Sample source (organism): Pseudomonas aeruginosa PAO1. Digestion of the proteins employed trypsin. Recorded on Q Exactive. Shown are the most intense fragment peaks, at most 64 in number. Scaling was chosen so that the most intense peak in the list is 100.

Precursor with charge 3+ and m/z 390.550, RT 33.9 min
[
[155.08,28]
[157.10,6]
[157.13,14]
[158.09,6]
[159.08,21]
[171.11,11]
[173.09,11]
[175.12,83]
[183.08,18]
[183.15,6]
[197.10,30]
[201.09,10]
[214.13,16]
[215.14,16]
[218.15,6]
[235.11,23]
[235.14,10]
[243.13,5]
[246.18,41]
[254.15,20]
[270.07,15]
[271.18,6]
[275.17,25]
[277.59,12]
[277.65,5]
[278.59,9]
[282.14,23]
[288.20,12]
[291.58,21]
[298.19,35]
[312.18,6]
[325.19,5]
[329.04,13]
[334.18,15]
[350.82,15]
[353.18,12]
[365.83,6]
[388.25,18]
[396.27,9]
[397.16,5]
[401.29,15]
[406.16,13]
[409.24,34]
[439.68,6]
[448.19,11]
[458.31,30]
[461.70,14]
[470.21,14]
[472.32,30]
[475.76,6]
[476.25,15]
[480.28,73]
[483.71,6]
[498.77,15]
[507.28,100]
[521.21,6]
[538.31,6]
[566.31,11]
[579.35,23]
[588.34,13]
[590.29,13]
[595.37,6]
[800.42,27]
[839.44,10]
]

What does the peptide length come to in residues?
11 amino acid residues.

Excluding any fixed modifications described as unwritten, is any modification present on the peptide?
None.

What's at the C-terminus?
Arginine, symbol R.

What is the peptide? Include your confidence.
1. GVGRPINSVDR - very strong, 99%

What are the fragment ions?
| m/z | ion |
|---|---|
| 507.28 | y9²⁺ |
| 175.12 | y1 |
| 800.42 | y7 |
| 498.77 | y9-NH3²⁺ |
| 590.29 | y5 |
| 157.10 | b2 |
| 158.09 | y1-NH3 |
| 325.19 | int(PIN) |

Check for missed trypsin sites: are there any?
None.

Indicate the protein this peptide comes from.
Bifunctional protein HldE (hldE, Q9HUG9), residues 384 to 394.

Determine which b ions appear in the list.
b2.

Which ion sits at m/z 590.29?
At m/z 590.29 the ion is y5, which denotes the last 5 residues (NSVDR), charge 1+.